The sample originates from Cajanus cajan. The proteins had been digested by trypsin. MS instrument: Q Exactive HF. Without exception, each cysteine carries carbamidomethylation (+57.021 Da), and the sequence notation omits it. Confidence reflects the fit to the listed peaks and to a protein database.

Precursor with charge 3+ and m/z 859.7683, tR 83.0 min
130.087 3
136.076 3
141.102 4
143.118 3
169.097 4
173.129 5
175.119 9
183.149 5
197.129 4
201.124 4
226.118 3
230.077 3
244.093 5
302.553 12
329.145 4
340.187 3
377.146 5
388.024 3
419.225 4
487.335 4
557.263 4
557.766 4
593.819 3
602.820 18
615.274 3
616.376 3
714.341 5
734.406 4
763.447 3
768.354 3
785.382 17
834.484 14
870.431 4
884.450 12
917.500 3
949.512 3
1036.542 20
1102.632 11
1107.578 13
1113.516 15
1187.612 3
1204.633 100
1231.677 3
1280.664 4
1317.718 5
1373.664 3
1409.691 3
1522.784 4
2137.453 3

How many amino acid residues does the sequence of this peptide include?
It contains 23 residues.

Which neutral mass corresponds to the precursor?
2576.283 Da, found by subtracting 1.00728 from the m/z and multiplying the difference by 3.

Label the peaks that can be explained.
175.119 (y(1)); 487.335 (y(4)); 616.376 (y(5)); 763.447 (y(6)); 834.484 (y(7)); 949.512 (y(8)); 1036.542 (y(9)); 1107.578 (y(10)); 1204.633 (y(11)); 602.820 (y(11)++); 1317.718 (y(12)); 244.093 (b(2)); 615.274 (b(5)); 714.341 (b(6)); 785.382 (b(7)); 884.450 (b(8)); 1113.516 (b(10)); 557.263 (b(10)++); 1373.664 (b(12)); 1187.612 (y(11)-NH3); 593.819 (y(11)-H2O++); 768.354 (b(7)-NH3); 141.102 (int(PA-CO)); 169.097 (int(PA)); 230.077 (int(ND)); 329.145 (int(VND)); 377.146 (int(NDF)); 557.766 (b(10)++ 13C)

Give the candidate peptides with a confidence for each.
NENKEVAVNDFLPASDAFEAIKR
Reliability: confident

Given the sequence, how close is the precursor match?
The error is -1.6 ppm relative to the theoretical m/z of 859.7696.

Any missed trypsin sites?
Missed cleavage count: 2; located after K4 and K22.

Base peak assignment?
The m/z 1204.633 peak is y(11), meaning the last 11 residues (PASDAFEAIKR), charge 1+.